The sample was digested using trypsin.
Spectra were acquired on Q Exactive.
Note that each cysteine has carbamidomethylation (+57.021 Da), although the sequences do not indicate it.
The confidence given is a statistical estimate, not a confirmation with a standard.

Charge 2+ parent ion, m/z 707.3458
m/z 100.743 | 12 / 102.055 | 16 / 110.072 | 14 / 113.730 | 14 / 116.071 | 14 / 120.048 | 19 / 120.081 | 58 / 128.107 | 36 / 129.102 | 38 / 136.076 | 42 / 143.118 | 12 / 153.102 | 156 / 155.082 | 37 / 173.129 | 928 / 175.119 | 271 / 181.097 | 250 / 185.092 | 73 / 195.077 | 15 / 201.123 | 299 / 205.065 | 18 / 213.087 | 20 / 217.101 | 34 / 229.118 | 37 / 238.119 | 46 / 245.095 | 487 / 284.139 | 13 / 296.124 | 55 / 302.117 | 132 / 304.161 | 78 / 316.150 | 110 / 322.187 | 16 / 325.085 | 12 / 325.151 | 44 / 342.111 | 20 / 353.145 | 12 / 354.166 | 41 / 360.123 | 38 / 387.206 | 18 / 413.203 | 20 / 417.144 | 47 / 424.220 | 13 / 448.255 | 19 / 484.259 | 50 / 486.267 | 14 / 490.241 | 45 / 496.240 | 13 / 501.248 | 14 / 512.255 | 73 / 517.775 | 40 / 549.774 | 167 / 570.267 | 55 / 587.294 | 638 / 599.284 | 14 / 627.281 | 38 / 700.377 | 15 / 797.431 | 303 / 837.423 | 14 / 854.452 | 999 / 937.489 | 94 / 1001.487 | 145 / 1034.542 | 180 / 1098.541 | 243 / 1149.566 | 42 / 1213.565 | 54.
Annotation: 175.119 (y1 +R); 304.161 (y2 +E); 490.241 (y3 +W); 587.294 (y4 +P); 700.377 (y5 +L); 797.431 (y6 +P); 854.452 (y7 +G); 1001.487 (y8 +M[Oxidation]); 501.248 (y8++); 1098.541 (y9 +P); 549.774 (y9++); 1213.565 (y10 +D); 201.123 (b2 +SI); 316.150 (b3 +D); 413.203 (b4 +P); 570.267 (y4-NH3); 837.423 (y7-NH3); 937.489 (y8-CH4SO); 1034.542 (y9-CH4SO); 517.775 (y9-CH4SO++); 1149.566 (y10-CH4SO); 496.240 (b5-CH4SO); 173.129 (a2); 155.082 (GP internal); 185.092 (DP-CO internal); 205.065 (M[Oxidation]G internal); 213.087 (DP internal); 217.101 (PM[Oxidation]-CO internal); 229.118 (ID internal); 245.095 (PM[Oxidation] internal); 284.139 (PW internal); 302.117 (PM[Oxidation]G internal); 360.123 (DPM[Oxidation] internal); 417.144 (DPM[Oxidation]G internal); 512.255 (PM[Oxidation]GPL internal); 102.055 (imm(E))
Sequence: SIDPM[Oxidation]GPLPWER (99%)
PTMs: oxidation on M5; Elemental formula: C63H96N16O19S; Calculated monoisotopic mass: 1412.6758 Da; Error: +0.9 ppm; Intensity explained: 84%; Bond coverage: 10 of 11